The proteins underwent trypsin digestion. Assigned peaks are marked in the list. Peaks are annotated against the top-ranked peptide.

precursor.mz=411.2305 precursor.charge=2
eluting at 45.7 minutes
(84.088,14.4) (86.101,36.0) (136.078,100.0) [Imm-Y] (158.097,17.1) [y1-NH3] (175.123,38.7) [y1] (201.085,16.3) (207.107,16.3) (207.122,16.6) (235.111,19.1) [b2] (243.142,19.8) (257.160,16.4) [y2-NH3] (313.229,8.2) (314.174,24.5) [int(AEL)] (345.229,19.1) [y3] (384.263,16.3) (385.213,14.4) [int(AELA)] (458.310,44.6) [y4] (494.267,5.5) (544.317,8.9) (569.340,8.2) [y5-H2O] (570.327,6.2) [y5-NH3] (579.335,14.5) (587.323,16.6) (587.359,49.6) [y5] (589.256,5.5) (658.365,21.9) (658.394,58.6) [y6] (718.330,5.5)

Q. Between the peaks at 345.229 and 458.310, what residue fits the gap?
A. A difference of 113.081 is observed; it matches leucine or isoleucine (L/I), residue mass 113.084.

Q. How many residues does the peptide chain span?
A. Residues: 7.

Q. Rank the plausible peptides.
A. YAELAVR (prob. 99%)

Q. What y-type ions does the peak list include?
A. y1, y3, y4, y5 and y6.

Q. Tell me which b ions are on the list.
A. b2.

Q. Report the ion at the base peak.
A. m/z 136.078: Imm-Y, the immonium ion of tyrosine.

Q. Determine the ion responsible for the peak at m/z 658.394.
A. That peak, m/z 658.394, is y6: the last 6 residues (AELAVR), charge 1+.